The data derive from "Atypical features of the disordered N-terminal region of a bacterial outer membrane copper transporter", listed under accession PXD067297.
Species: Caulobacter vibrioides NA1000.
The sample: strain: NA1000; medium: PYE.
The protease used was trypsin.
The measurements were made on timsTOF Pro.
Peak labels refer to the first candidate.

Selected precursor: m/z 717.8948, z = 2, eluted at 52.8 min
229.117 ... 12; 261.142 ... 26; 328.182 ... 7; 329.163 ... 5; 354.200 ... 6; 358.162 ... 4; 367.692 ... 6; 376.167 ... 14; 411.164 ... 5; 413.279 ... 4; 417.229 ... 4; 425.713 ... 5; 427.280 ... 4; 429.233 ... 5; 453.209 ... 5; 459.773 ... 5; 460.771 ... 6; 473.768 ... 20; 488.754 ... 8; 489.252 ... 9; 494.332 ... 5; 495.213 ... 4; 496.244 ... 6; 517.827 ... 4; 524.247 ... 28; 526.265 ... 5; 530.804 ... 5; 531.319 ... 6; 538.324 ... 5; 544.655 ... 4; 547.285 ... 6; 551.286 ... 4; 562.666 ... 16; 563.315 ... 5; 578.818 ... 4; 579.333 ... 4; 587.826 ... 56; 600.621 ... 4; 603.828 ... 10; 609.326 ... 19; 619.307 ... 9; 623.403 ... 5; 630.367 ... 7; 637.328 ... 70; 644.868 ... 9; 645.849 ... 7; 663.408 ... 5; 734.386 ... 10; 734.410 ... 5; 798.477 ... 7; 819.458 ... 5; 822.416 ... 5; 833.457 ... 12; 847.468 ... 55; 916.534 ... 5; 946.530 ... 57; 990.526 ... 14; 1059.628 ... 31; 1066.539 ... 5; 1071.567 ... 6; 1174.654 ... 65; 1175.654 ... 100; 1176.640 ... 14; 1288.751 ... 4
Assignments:
y2 +LE: 261.142
y3 +D: 376.167
y4 +I: 489.252
b5: 524.247
b6 +L: 637.328
b7 +P: 734.386
b7^2: 367.692
b8 +L: 847.468
b9 +V: 946.530
b9^2: 473.768
b10 +I: 1059.628
b11 +D: 1174.654
b11^2: 587.826
y3-H2O: 358.162
b11-H2O^2: 578.818
ID internal: 229.117
ASDH internal: 411.164
SDHL internal: 453.209
PLVID internal: 538.324
Possible identities:
  IASDHLPLVIDLE (0.50)
  LASDHLPLVIDLE (0.50)